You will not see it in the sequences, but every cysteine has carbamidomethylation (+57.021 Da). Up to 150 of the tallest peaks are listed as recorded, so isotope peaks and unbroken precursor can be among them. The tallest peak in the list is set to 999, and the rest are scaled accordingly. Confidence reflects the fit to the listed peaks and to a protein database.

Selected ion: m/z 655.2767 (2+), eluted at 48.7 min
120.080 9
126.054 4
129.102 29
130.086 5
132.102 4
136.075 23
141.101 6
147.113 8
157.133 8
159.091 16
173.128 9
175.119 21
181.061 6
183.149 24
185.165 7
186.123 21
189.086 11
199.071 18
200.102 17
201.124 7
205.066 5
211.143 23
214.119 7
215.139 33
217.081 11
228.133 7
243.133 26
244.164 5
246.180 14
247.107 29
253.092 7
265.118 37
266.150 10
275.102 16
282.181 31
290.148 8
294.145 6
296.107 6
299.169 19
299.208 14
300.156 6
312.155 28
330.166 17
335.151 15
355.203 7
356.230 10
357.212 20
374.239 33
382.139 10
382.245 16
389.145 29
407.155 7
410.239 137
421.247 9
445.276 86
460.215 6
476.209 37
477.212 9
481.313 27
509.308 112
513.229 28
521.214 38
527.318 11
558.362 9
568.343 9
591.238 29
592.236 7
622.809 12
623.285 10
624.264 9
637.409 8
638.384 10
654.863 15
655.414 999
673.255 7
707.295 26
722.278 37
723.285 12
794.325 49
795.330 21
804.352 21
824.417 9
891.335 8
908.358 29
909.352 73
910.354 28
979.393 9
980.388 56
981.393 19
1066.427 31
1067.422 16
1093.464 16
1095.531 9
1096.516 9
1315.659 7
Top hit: ESLADSWGECR
Confidence: 99%
PTMs: only the fixed ones
Monoisotopic mass: 1308.5405 Da
Explained intensity: 18%
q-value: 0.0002
From protein: Clusterin-like protein 1 (CLUL1, Q15846)
Protein positions: 107-117
Precursor neutral mass: 1308.539 Da
Order not shown by the fragments: E1-S2, G8-E9
Ion assignments: 175.12 y1, 335.15 y2, 521.21 y4, 707.30 y5, 794.33 y6, 909.35 y7, 980.39 y8, 1093.46 y9, 217.08 b2, 330.17 b3, 891.34 y7-18, 199.07 b2-18, 312.16 b3-18, 189.09 a2, 300.16 internal-LAD, 389.15 internal-DSW, 159.09 imm(W), 795.33 y6 isotope, 910.35 y7 isotope, 981.39 y8 isotope

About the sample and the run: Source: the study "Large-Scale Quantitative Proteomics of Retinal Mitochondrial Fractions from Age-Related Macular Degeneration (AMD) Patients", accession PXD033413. Biological source: Homo sapiens. Sample details: material: retinal pigment epithelium, organelle-enriched fraction; clinical group: early AMD (Minnesota Grading System stage 2). The digesting enzyme was trypsin. Data acquired on Orbitrap Fusion Lumos.